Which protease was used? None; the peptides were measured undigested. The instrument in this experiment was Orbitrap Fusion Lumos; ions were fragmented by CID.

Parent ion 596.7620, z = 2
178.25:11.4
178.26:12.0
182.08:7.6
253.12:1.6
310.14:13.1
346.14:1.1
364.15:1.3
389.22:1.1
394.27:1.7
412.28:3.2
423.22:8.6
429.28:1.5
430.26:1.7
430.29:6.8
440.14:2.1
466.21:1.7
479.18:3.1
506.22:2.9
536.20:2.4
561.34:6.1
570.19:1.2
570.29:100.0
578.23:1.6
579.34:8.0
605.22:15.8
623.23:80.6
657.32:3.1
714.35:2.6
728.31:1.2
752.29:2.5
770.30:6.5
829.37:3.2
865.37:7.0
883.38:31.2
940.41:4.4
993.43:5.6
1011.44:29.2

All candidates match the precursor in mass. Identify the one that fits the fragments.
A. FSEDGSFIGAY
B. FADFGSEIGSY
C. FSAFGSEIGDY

A, peptide FSEDGSFIGAY. Matches (b and y ions) = 16 for A, 2 for B and 2 for C.

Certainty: 0.99
Fragment matches:
- 570.29: y5
- 623.23: b6
- 883.38: b8
- 1011.44: b10
- 605.22: b6-H2O
- 310.14: y3
- 423.22: y4
- 182.08: y1
- 865.37: b8-H2O
- 770.30: b7
- 993.43: b10-H2O
- 940.41: b9
- 829.37: y8
- 479.18: b4
- 657.32: y6
- 714.35: y7
- 752.29: b7-H2O
- 536.20: b5
- 253.12: y2
- 364.15: b3
- 389.22: internal FIGA
- 346.14: b3-H2O